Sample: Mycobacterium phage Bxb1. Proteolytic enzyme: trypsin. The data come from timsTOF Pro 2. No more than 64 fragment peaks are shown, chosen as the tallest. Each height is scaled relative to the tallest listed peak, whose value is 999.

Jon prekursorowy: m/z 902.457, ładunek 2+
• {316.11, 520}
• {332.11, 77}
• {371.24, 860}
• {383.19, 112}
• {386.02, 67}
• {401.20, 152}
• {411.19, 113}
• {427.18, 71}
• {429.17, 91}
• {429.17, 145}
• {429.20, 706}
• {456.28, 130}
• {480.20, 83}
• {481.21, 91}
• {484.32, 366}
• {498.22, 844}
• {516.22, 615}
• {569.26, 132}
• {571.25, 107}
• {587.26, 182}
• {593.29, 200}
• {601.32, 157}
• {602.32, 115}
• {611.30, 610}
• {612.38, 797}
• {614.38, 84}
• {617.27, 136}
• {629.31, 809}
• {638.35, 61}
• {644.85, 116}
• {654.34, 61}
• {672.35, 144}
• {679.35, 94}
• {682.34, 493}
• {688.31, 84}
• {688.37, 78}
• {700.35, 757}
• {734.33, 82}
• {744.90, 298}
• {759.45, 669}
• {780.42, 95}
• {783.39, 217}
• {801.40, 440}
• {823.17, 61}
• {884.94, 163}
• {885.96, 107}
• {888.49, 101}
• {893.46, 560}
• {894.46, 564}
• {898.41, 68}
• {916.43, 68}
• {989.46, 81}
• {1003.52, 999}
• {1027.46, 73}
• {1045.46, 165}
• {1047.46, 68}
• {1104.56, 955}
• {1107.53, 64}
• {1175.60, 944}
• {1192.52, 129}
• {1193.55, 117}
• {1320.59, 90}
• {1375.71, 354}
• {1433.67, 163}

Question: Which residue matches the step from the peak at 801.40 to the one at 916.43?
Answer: It works out to 115.03, which fits aspartate (D) (residue mass 115.03).

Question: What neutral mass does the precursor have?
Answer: Result 1802.899 Da; calc: (m/z − 1.00728) × 2.

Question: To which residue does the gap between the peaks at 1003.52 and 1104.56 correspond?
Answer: Observed difference: 101.04. Matching residue: threonine (T). Residue mass: 101.05.

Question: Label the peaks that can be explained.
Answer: 316.11 -> b3; 371.24 -> y3; 401.20 -> a4; 411.19 -> b4-H2O; 429.20 -> b4; 484.32 -> y4; 498.22 -> b5-H2O; 516.22 -> b5; 611.30 -> b6-H2O; 612.38 -> y6; 629.31 -> b6; 644.85 -> y12++; 679.35 -> y13-H2O++; 682.34 -> b7-H2O; 688.37 -> y13++; 700.35 -> b7; 744.90 -> y14++; 759.45 -> y7; 780.42 -> y15++; 783.39 -> b8-H2O; 801.40 -> b8; 888.49 -> y8; 893.46 -> p-H2O++; 898.41 -> b9-H2O; 916.43 -> b9; 1003.52 -> y9; 1027.46 -> b10-H2O; 1045.46 -> b10; 1104.56 -> y10; 1175.60 -> y11; 1192.52 -> b11; 1320.59 -> b13; 1375.71 -> y13; 1433.67 -> b14

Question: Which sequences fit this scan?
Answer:
1) EDAISLATDEFGALPVR, probability 0.95

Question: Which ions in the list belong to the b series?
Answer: b3, b4, b5, b6, b7, b8, b9, b10, b11, b13 and b14.

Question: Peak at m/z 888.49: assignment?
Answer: Peak m/z 888.49 -> y8: the last 8 residues (EFGALPVR), charge 1+.

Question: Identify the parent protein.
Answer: Major tail protein (19, Q9B0A2), residues 154 to 170.